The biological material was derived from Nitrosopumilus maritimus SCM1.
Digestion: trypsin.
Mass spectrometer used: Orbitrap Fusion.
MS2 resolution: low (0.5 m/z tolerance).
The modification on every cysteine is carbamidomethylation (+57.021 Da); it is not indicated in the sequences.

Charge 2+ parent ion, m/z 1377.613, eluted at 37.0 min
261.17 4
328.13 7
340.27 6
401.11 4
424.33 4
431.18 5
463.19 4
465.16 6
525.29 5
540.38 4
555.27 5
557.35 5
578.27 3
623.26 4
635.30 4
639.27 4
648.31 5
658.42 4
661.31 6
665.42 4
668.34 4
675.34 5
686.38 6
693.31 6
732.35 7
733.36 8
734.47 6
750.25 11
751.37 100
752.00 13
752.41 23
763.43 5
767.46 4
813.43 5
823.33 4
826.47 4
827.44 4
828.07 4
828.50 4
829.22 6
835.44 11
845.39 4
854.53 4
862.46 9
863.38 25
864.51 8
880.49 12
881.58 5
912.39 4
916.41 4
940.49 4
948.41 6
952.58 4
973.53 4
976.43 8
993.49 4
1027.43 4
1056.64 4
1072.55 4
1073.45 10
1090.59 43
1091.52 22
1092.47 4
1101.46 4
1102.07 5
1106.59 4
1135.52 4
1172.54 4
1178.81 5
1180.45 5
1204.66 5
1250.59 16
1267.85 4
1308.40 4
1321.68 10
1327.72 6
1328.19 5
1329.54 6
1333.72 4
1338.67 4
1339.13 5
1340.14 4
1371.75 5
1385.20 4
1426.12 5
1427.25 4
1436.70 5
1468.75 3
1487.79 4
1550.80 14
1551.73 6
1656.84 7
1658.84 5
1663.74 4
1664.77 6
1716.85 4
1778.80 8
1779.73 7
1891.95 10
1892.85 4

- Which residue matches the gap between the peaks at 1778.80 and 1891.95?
  Between the peaks lies a gap of 113.15, matching leucine or isoleucine (L/I), for which the residue mass is 113.08.

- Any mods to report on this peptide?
  Yes, the peptide bears oxidation on M5.

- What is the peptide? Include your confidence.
  LDSDM[Oxidation]DGILDINDACPLEPETYNK
Conf.: very strong, 99%

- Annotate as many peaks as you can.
  261.17 is y2; 424.33 is y3; 431.18 is b4; 525.29 is y4; 578.27 is b5; 675.34 is b6-H2O; 693.31 is b6; 732.35 is b7-H2O; 750.25 is b7; 751.37 is y6; 835.44 is a8; 845.39 is b8-H2O; 862.46 is y7-H2O; 863.38 is b8; 864.51 is b8 13C; 880.49 is y7; 881.58 is y7 13C; 948.41 is a9; 976.43 is b9; 993.49 is y8; 1072.55 is y9-H2O; 1073.45 is b10-H2O; 1090.59 is y9; 1091.52 is b10; 1092.47 is b10 13C; 1204.66 is b11; 1250.59 is y10; 1321.68 is y11; 1436.70 is y12; 1550.80 is y13; 1551.73 is y13 13C; 1663.74 is y14; 1664.77 is b15; 1778.80 is y15; 1779.73 is y15 13C; 1891.95 is y16; 1892.85 is y16 13C

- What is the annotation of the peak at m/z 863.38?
  The signal at m/z 863.38 is annotated b8: the first 8 residues (LDSDMDGI), charge 1+.